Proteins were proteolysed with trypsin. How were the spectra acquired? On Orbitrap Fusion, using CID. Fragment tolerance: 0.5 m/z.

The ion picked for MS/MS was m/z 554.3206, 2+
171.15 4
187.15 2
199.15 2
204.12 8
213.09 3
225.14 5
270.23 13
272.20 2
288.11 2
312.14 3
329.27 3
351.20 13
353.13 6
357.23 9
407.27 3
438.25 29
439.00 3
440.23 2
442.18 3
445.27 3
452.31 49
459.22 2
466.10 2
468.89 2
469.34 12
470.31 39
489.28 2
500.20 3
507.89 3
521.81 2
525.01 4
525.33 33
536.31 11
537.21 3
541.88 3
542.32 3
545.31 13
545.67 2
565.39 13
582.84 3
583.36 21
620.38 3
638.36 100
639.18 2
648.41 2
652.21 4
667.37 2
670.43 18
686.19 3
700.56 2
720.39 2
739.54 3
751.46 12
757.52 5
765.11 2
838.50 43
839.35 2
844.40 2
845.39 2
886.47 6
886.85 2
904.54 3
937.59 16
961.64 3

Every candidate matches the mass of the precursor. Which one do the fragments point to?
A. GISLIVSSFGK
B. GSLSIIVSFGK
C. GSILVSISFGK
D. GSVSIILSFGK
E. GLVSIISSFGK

Answer: E

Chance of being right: 99%
Fragment assignments: 204.12 = y2 | 351.20 = y3 | 438.25 = y4 | 525.33 = y5 | 638.36 = y6 | 751.46 = y7 | 838.50 = y8 | 937.59 = y9 | 469.34 = y9^2 | 171.15 = b2 | 270.23 = b3 | 357.23 = b4 | 470.31 = b5 | 583.36 = b6 | 670.43 = b7 | 757.52 = b8 | 904.54 = b9 | 961.64 = b10 | 187.15 = y2-17 | 620.38 = y6-18 | 452.31 = b5-18 | 565.39 = b6-18 | 739.54 = b8-18 | 886.47 = b9-18 | 329.27 = a4 | 545.31 = parent-18^2 | 639.18 = y6 M+1 | 839.35 = y8 M+1